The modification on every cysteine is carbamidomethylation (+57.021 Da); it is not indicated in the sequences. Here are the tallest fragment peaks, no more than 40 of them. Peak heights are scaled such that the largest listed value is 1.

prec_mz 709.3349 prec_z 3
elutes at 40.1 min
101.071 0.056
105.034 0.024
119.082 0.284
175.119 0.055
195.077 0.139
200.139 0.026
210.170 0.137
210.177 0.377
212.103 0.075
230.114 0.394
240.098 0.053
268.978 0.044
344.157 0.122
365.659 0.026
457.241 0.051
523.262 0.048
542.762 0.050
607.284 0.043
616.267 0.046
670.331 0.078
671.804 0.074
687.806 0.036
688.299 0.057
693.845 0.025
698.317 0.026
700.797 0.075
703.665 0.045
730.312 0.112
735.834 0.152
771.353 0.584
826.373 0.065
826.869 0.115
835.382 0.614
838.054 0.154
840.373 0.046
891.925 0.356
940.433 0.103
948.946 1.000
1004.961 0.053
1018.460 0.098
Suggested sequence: TQNLQAQEEEREFYNAR
Match probability: 99%
Calculated mass: 2124.9825 Da
Precursor error: +0.2 ppm
Protein match: Smad nuclear-interacting protein 1 (SNIP1, Q8TAD8)
Species: Homo sapiens
Residues whose order the peaks leave open: T1-Q2, E10-E12, Y14-A16
Interpreted peaks: y15(2+) at 948.946, y13(2+) at 835.382, y12(2+) at 771.353, b2 at 230.114, y14(2+) at 891.925, y11(2+) at 735.834, b3 at 344.157, y13-17(2+) at 826.869, y15-17(2+) at 940.433, y5 at 670.331, b2-18 at 212.103, y10(2+) at 671.804, y13-18(2+) at 826.373, imm Q at 101.071, y1 at 175.119, b4 at 457.241, y8(2+) at 542.762, y4 at 523.262, p-17(3+) at 703.665, y9(2+) at 607.284

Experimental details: Sample source (organism): Homo sapiens. Sample details: strain: U2OS; material: cells; extract: SUMO-modified peptides enriched; method: Q Exactive HF, fractionated; fraction: fraction 1. Which fragmentation method? HCD.